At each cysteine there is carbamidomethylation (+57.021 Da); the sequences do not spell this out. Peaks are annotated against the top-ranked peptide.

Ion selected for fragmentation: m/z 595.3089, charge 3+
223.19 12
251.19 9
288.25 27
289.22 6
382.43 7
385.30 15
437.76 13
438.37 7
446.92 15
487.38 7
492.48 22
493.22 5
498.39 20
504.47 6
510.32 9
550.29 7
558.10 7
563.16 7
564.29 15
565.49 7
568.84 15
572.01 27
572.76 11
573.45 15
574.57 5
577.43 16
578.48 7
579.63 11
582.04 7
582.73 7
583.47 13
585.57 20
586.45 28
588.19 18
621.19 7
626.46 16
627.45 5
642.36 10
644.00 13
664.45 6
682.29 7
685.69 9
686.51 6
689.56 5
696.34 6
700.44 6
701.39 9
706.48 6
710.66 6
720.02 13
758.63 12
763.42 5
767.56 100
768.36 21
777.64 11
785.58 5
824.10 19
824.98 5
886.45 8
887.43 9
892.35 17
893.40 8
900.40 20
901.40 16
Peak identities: 223.19: a2, 251.19: b2, 288.25: y2, 385.30: y3, 437.76: b7-H2O++ or y7-H2O++, 446.92: y7++ or b7++, 498.39: y4, 504.47: y8++, 626.46: y5, 627.45: y5 isotope, 642.36: y10++, 644.00: b10++, 664.45: b5, 700.44: b11++, 763.42: y6, 767.56: y12++, 824.10: y13++
What it could be:
1) HIYSYIDEHQLPLR 99%
Molecular formula: C82H122N22O23; Share of listed intensity explained: 37%; Bonds covered: 10 of 13; Stretches of unproven order: Y3-S4, D7-E8, L13-R14

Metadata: This one is from Magallana gigas. The sample: material: gill mitochondria; extract: phosphoprotein-enriched mitochondrial proteins. Protease used: trypsin. Fragment m/z values are accurate only to about 0.5.